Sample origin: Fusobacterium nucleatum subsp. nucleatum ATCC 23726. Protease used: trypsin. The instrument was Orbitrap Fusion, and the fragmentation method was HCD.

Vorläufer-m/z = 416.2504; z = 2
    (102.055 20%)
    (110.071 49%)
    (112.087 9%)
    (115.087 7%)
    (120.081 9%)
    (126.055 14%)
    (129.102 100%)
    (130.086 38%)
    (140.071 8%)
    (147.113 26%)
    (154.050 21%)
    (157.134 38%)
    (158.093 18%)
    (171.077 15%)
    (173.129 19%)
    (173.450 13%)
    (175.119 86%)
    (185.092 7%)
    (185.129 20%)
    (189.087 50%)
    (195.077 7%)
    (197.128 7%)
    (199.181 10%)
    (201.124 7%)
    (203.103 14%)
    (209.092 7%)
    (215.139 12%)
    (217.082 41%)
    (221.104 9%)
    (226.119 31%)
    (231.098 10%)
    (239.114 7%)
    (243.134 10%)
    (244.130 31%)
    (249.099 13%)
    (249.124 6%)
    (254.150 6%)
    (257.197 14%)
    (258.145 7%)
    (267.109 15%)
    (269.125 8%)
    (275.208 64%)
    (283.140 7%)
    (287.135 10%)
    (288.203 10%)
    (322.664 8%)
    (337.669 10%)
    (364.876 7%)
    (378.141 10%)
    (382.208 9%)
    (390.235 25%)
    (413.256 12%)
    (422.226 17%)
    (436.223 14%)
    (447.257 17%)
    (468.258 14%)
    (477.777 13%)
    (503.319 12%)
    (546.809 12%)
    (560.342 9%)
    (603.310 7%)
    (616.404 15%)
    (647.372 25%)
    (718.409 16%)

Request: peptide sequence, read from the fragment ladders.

The precursor, m/z 416.2504 with charge state 2+, has neutral mass 830.486 Da.

y ladder, starting at 19.018 for water plus a proton, read from the C-terminus:
y1 147.113: +128.095 = K
y2 275.208: +128.095 = K
y3 390.235: +115.027 = D
y4 447.257: +57.022 = G
y5 560.342: +113.085 = L/I
y6 647.372: +87.030 = S
y7 718.409: +71.037 = A
End of the y ladder to MH+: 113.08 = L/I

Peptide: LASIGDKK | calculated mass: 830.486 Da. The steps do not tell L from I, so the letters chosen there are not shown by the ladders.

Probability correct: 0.99
Peak identities:
| m/z | ion |
|---|---|
| 147.113 | y1 +K |
| 275.208 | y2 +K |
| 390.235 | y3 +D |
| 447.257 | y4 +G |
| 560.342 | y5 +I |
| 647.372 | y6 +S |
| 718.409 | y7 +A |
| 185.129 | b2 +LA |
| 129.102 | y1-H2O |
| 130.086 | y1-NH3 |
| 257.197 | y2-H2O |
| 254.150 | b3-H2O |
| 157.134 | a2 |
| 258.145 | internal-SIG |